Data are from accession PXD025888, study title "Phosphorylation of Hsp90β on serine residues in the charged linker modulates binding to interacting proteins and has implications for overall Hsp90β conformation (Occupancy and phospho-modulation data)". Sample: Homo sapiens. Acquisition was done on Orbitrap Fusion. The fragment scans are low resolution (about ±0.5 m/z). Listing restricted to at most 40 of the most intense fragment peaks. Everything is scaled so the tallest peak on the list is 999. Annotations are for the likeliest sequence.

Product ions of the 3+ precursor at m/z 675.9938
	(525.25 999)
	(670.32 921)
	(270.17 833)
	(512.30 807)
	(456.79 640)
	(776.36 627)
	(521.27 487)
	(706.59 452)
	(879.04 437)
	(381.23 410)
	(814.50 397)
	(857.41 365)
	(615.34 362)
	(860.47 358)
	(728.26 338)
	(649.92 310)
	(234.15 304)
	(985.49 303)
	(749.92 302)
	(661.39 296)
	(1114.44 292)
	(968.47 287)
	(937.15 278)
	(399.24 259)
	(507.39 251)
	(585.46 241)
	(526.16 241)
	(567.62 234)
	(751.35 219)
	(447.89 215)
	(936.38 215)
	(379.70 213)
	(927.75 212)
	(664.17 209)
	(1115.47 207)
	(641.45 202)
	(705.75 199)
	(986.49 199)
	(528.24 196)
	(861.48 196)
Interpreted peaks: {"b5": 525.25, "prec-H2O(3+)": 670.32, "y2": 270.17, "b9-H2O(2+)": 512.30, "b8(2+)": 456.79, "b7": 776.36, "b9(2+)": 521.27, "b12(2+)": 706.59, "b15(2+)": 879.04, "b14(2+)": 814.50, "y7": 857.41, "y5": 615.34, "y6": 728.26, "b11(2+)": 649.92, "y8": 985.49, "b13(2+)": 749.92, "b6": 661.39, "y9": 1114.44, "y8-NH3": 968.47, "y3": 399.24, "b10(2+)": 585.46, "b5 isotope": 526.16, "y12(2+)": 751.35, "b8-H2O(2+)": 447.89, "b16(2+)": 936.38, "y9 isotope": 1115.47, "y8 isotope": 986.49, "y4": 528.24}
Ranked matches:
  R(+10.01)DAGDK(+8.01)DK(+8.01)EQELSEEDK(+8.01) | almost certain, 99%
Formula: C55[13C]24H130N14[15N]10O36
Precursor error: +0.4 ppm
Share of listed intensity explained: 79%
Protein: 26S proteasome non-ATPase regulatory subunit 2 (PSMD2, Q13200)
Protein positions: 34-50
Observed mass: 2024.960 Da